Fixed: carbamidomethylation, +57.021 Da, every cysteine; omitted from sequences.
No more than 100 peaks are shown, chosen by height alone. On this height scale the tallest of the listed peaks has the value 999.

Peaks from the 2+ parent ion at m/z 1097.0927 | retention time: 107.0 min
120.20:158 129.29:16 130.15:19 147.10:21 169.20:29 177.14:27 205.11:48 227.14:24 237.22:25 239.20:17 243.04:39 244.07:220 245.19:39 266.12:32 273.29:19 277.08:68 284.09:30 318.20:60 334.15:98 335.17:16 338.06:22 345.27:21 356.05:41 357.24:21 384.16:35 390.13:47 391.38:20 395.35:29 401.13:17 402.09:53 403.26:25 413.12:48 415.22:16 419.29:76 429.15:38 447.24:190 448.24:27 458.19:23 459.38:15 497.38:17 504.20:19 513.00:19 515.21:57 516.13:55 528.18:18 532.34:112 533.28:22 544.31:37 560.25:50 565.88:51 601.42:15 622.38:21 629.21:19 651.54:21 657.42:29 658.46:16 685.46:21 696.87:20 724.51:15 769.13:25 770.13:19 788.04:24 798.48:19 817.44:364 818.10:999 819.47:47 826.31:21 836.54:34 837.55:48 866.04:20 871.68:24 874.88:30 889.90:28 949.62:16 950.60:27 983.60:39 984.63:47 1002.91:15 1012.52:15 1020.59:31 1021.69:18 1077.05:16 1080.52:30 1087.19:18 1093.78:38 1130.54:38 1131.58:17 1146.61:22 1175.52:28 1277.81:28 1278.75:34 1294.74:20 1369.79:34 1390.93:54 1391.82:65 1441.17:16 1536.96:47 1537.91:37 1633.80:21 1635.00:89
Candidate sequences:
#1 LGFELPPAGQYAIGQFFLPK | 99%
Molecular formula: C108H157N23O26
Mass error: +1.7 ppm
Intensity explained: 34%
Cleavages seen: 9 of 19
Measured neutral mass: 2192.171 Da
Order not fixed by the main ion series: L1-F3, P7-Y11, A12-I13, G14-Q15, F16-L18
Assigned peaks: 147.10 [y1]; 244.07 [y2]; 651.54 [y5]; 836.54 [y7]; 1020.59 [y9]; 1536.96 [y14]; 769.13 [y14++]; 1633.80 [y15]; 817.44 [y15++]; 318.20 [b3]; 447.24 [b4]; 560.25 [b5]; 657.42 [b6]; 227.14 [y2-NH3]; 819.47 [y7-NH3]; 1294.74 [y11-NH3]; 429.15 [b4-H2O]; 419.29 [a4]; 532.34 [a5]; 120.20 [immonium F]; 448.24 [b4 13C]; 658.46 [b6 13C]; 1021.69 [y9 13C]; 1537.91 [y14 13C]

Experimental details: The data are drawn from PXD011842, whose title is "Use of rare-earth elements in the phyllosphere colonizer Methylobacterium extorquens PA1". Organism(s): Methylorubrum extorquens PA1. The study examines how rare-earth elements such as La3+ regulate methanol dehydrogenases and other proteins in the phyllosphere bacterium Methylobacterium extorquens PA1. Proteomes of bacteria recovered from Arabidopsis thaliana leaves (in planta) were compared with those of bacteria grown on plates, and La3+-regulated proteins were identified in defined media. The protein sample was treated with trypsin for digestion. Fragment spectra were generated by HCD and measured on Orbitrap Fusion. Fragment masses are of low resolution, good to about 0.5 m/z.